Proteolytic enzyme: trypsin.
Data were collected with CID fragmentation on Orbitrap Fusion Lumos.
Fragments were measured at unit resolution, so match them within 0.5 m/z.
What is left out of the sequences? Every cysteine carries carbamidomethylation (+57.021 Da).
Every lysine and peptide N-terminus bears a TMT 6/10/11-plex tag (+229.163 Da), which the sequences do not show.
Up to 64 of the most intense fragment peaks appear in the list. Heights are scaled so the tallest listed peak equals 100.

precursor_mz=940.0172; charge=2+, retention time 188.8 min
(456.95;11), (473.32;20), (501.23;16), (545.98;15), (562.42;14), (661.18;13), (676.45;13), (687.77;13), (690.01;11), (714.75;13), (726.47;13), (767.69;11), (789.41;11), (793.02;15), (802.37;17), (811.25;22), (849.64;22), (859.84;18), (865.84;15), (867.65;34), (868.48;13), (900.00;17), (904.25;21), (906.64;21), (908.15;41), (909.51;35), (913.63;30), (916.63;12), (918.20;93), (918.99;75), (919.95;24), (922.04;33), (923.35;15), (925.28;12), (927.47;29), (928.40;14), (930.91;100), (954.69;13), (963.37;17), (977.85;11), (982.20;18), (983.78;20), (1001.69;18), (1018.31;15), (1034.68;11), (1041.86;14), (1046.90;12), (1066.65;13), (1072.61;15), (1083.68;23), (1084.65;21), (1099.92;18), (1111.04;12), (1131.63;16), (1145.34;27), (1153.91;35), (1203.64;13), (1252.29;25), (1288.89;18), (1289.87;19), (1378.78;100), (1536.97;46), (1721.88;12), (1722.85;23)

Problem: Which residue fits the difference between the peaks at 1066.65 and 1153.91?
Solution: Measured gap 87.26 versus residue mass 87.03: a match to serine (S).

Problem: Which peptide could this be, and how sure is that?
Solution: {"LGTPQSNYLGMLVTR": "99%"}

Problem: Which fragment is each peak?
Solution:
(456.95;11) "unassigned", (473.32;20) "a3", (501.23;16) "b3", (545.98;15) "unassigned", (562.42;14) "unassigned", (661.18;13) "unassigned", (676.45;13) "y6", (687.77;13) "unassigned", (690.01;11) "y12++", (714.75;13) "unassigned", (726.47;13) "b5", (767.69;11) "unassigned", (789.41;11) "y7", (793.02;15) "unassigned", (802.37;17) "unassigned", (811.25;22) "unassigned", (849.64;22) "unassigned", (859.84;18) "unassigned", (865.84;15) "unassigned", (867.65;34) "unassigned", (868.48;13) "unassigned", (900.00;17) "unassigned", (904.25;21) "unassigned", (906.64;21) "unassigned", (908.15;41) "unassigned", (909.51;35) "b7-H2O", (913.63;30) "unassigned", (916.63;12) "unassigned", (918.20;93) "unassigned", (918.99;75) "unassigned", (919.95;24) "unassigned", (922.04;33) "unassigned", (923.35;15) "unassigned", (925.28;12) "unassigned", (927.47;29) "b7", (928.40;14) "b7 isotope", (930.91;100) "prec-H2O++", (954.69;13) "unassigned", (963.37;17) "unassigned", (977.85;11) "unassigned", (982.20;18) "unassigned", (983.78;20) "unassigned", (1001.69;18) "unassigned", (1018.31;15) "unassigned", (1034.68;11) "unassigned", (1041.86;14) "unassigned", (1046.90;12) "unassigned", (1066.65;13) "y9", (1072.61;15) "b8-H2O", (1083.68;23) "unassigned", (1084.65;21) "unassigned", (1099.92;18) "unassigned", (1111.04;12) "unassigned", (1131.63;16) "unassigned", (1145.34;27) "unassigned", (1153.91;35) "y10", (1203.64;13) "b9", (1252.29;25) "unassigned", (1288.89;18) "unassigned", (1289.87;19) "unassigned", (1378.78;100) "y12", (1536.97;46) "y14", (1721.88;12) "unassigned", (1722.85;23) "unassigned"

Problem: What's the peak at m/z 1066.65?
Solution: The ion y9 gives the peak at m/z 1066.65; it corresponds to the last 9 residues (NYLGMLVTR), charge 1+.

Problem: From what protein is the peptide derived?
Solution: Peroxisomal acyl-coenzyme A oxidase 2 (Acox2, P97562), residues 283 to 297.

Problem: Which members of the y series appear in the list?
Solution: y6, y7, y9, y10, y12 and y14.